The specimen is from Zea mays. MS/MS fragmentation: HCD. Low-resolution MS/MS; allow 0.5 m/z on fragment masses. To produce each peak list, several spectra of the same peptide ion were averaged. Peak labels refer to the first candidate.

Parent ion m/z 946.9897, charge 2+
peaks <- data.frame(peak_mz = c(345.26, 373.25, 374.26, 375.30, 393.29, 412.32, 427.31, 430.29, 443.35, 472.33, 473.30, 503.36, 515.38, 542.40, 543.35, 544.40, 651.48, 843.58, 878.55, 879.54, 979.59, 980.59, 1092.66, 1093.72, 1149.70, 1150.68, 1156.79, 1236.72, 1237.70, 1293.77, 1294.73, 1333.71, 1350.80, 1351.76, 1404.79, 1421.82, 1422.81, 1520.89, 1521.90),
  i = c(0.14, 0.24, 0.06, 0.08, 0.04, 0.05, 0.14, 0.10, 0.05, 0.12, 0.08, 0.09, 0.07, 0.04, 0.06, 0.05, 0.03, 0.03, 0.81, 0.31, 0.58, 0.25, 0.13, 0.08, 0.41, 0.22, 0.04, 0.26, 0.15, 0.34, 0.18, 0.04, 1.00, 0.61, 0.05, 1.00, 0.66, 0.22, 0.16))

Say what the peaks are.
1350.80 [y13]; 1421.82 [y14]; 878.55 [y7]; 1422.81 [y14 M+1]; 1351.76 [y13 M+1]; 979.59 [y8]; 1149.70 [y10]; 1293.77 [y12]; 879.54 [y7 M+1]; 1236.72 [y11]; 980.59 [y8 M+1]; 373.25 [b4]; 1520.89 [y15]; 1150.68 [y10 M+1]; 1294.73 [y12 M+1]; 1521.90 [y15 M+1]; 1237.70 [y11 M+1]; 345.26 [a4]; 1092.66 [y9]; 472.33 [b5]; 503.36 [y4]; 1093.72 [y9 M+1]; 375.30 [y3]; 515.38 [a6]; 543.35 [b6]; 374.26 [b4 M+1]; 1404.79 [y14-NH3]; 1333.71 [y13-NH3]

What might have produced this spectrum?
- ALGMVAGGSGITPMFQVTR 99%

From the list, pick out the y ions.
y3, y4, y7, y8, y9, y10, y11, y12, y13, y14 and y15.

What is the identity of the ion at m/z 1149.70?
What appears at m/z 1149.70 is y10, namely the last 10 residues (GITPMFQVTR), charge 1+.